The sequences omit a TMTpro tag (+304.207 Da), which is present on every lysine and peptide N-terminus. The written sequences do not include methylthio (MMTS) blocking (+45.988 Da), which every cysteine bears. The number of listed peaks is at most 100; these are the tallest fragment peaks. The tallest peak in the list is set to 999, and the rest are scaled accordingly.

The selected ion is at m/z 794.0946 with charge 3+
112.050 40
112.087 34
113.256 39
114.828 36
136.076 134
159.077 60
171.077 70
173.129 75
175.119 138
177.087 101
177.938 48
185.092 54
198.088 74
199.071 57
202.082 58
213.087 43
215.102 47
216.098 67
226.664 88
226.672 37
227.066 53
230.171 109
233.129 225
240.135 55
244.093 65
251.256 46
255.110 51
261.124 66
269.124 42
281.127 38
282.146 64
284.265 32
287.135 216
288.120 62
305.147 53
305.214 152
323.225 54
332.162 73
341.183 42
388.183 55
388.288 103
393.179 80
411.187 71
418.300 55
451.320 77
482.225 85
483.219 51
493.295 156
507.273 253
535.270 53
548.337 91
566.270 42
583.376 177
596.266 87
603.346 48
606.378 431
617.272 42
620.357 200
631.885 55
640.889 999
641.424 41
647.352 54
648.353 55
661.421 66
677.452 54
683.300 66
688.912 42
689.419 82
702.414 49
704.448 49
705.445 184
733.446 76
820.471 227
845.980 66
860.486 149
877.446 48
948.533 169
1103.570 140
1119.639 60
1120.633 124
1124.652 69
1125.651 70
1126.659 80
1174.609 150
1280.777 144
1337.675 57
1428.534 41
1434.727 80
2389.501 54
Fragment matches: [(177.09, "y2 +SA"), (305.15, "y3 +Q"), (507.27, "b2 +SD"), (620.36, "b3 +I"), (733.45, "b4 +L"), (583.38, "b5^2+ +K"), (1280.78, "b6 +D"), (640.89, "b6^2+"), (689.42, "b7^2+ +P"), (845.98, "b10^2+ +PSE"), (159.08, "y2-H2O"), (287.14, "y3-H2O"), (288.12, "y3-NH3"), (631.89, "b6-H2O^2+"), (705.45, "a4"), (282.15, "internal PPS"), (411.19, "internal PPSE"), (482.23, "internal PPSEA"), (596.27, "internal PPSEAN"), (661.42, "internal LKD"), (305.21, "intact tag")]
Top candidate: SDILKDPPSEANSIQSA (0.99)
Molecular formula: C90[13C]14H172N22[15N]4O36; Error: -6.7 ppm; Intensity explained: 38%; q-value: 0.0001; Protein match: RING1 and YY1-binding protein (RYBP, Q8N488); Protein positions: 115-131; Organism: Homo sapiens; Neutral mass: 2379.262 Da; Termini: one end was not made by the enzyme; Stretches of unproven order: S1-D2, P8-E10, A11-I14, S16-A17

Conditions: Sample organism: Homo sapiens. Conditions of this sample: strain: LNCaP; material: nuclear lysate. The peptides come from proteins digested with trypsin. Acquisition: HCD on Orbitrap Exploris 480.